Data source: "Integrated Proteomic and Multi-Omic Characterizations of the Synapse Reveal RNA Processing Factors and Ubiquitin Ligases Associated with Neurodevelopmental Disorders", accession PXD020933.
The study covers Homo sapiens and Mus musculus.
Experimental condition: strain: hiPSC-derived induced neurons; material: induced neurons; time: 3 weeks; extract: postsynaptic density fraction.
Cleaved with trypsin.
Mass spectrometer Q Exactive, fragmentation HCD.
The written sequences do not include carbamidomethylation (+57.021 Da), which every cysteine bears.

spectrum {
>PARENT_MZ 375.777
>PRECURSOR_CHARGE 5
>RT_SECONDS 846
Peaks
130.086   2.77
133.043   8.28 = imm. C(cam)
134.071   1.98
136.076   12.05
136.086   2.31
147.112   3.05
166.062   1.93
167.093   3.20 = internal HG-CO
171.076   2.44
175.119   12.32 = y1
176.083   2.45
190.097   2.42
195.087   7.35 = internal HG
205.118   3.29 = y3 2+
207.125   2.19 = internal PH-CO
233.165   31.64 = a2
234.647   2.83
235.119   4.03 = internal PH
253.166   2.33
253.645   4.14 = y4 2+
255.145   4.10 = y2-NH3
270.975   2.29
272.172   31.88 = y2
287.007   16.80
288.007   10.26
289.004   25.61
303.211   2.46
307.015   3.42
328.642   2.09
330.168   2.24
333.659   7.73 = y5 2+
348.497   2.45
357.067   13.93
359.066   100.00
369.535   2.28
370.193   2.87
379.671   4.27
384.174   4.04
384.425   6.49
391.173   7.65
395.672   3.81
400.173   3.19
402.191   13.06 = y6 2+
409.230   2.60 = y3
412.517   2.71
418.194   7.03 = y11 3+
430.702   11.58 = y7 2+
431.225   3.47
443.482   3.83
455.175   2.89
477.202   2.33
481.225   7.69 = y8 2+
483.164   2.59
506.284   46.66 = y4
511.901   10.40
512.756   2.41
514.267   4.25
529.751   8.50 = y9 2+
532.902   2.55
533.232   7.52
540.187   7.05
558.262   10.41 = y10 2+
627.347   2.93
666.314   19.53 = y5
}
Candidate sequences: {"FIQSM(ox)HGPTGHCPHPR": "confident"}
Modified residues: oxidation on M5 | Share of listed intensity explained: 45% | Bond coverage: 11 of 15 | Residues the ladder does not order: F1-M5